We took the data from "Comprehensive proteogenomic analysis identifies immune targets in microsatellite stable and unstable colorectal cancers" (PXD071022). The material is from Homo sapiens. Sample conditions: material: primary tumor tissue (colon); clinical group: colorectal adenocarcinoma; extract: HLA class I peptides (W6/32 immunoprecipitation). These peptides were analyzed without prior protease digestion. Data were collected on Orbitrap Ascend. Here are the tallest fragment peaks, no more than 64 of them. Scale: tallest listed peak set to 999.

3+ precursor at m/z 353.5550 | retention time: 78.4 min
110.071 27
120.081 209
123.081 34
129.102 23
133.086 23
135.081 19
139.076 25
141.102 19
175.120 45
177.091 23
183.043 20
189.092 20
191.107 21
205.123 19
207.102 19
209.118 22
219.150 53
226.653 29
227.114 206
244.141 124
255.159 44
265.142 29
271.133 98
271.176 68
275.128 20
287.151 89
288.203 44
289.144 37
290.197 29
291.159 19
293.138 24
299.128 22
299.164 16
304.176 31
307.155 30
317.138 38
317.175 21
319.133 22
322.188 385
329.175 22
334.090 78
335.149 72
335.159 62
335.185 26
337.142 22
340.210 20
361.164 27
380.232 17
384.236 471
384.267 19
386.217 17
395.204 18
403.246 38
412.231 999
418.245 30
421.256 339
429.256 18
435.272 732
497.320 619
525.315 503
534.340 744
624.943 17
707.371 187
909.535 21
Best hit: SRPAIVFRI
Assignment confidence: very strong, 99%
Molecular formula: C49H83N15O11
Precursor mass error: +3.3 ppm
Explained intensity: 68%
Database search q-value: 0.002
Protein match: Host cell factor 2 (HCFC2, Q9Y5Z7)
Organism: Homo sapiens
Measured neutral mass: 1057.643 Da
Residues whose order the peaks leave open: S1-R2, P3-A4, R8-I9
Explained peaks: Imm-F = 120.081; b2-NH3+ = 227.114; b2+ = 244.141; y2-NH3+ = 271.176; y2+ = 288.203; internal FR = 304.176; a4+ = 384.236; b4-NH3+ = 395.204; internal VFR = 403.246; b4+ = 412.231; y3-NH3+ = 418.245; y3+ = 435.272; a5+ = 497.320; b5+ = 525.315; y4+ = 534.340; b8-H2O+ = 909.535